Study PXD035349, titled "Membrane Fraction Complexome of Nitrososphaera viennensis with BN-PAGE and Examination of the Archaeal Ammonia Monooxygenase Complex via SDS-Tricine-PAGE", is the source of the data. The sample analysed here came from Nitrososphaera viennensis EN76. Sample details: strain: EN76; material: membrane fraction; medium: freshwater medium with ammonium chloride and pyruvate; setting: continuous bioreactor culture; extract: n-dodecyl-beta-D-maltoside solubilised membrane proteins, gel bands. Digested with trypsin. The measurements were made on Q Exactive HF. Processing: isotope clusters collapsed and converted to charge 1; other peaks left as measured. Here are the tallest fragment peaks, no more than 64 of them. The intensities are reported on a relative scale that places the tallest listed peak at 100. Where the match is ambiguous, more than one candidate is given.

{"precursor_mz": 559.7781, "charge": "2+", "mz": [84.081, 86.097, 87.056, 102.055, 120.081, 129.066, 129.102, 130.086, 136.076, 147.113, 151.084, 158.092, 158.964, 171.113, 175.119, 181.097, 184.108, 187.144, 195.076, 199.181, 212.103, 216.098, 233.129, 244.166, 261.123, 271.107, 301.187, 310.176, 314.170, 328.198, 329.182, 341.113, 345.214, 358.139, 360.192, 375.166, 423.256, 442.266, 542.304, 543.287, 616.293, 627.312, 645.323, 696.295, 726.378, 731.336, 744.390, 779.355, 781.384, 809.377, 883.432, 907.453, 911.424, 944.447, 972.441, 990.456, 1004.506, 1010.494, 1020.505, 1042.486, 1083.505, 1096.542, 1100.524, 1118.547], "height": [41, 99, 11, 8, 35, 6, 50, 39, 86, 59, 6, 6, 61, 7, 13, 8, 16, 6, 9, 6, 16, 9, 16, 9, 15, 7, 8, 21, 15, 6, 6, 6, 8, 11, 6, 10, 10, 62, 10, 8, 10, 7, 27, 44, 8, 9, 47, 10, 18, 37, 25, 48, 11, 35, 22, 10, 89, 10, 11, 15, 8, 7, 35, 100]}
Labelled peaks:
immonium K-NH3: 84.081
immonium L/I: 86.097
a1: 87.056
y1-H2O: 129.102
y1-NH3: 130.086
immonium Y: 136.076
y1: 147.113
internal-VA: 171.113
a2: 184.108
b2-NH3: 195.076
b2: 212.103
internal-PY-CO: 233.129
internal-PY: 261.123
y2: 310.176
b3-NH3: 358.139
internal-PYV: 360.192
b3: 375.166
y3: 423.256
y5-H2O: 627.312
y5: 645.323
b6: 696.295
y6-H2O: 726.378
y6: 744.390
a7: 781.384
b7: 809.377
y7: 907.453
a8: 944.447
b8: 972.441
y8: 1004.506
precursor: 1118.547
Matches:
1. NPYVAELYK plus a sodium ion in place of a proton (+21.982 Da), site not determined | 90%
Measured neutral mass: 1117.542 Da